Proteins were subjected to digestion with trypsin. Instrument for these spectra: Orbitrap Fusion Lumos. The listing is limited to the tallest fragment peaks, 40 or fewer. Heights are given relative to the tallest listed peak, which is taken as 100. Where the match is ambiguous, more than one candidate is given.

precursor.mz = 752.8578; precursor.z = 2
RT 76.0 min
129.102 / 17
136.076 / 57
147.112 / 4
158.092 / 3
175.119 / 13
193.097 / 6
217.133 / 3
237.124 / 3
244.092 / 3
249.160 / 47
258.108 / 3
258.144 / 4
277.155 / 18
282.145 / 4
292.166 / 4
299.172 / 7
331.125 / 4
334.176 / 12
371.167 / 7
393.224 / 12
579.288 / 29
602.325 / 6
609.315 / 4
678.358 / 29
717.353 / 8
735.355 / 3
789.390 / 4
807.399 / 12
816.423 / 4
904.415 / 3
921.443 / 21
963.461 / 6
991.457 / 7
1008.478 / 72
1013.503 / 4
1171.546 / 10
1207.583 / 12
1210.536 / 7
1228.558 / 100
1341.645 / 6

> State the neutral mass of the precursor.
Using (m/z − 1.00728) × 2, the mass is 1503.701 Da.

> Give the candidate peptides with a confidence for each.
YLGYSNEVGEAFR (99%)

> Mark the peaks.
mz,ion
136.08,Y immonium
158.09,y1-NH3
175.12,y1
244.09,internal-NE
249.16,a2
258.11,internal-GEA
277.16,b2
331.13,internal-SNE
334.18,b3
393.22,y3
579.29,y5
678.36,y6
789.39,y7-H2O
807.40,y7
904.42,y8-NH3
921.44,y8
991.46,y9-NH3
1008.48,y9
1171.55,y10
1228.56,y11
1341.65,y12

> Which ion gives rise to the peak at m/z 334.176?
What appears at m/z 334.176 is b3, namely the first 3 residues (YLG), charge 1+.

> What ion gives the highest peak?
Peak at m/z 1228.558, assigned y11: the last 11 residues (GYSNEVGEAFR), charge 1+.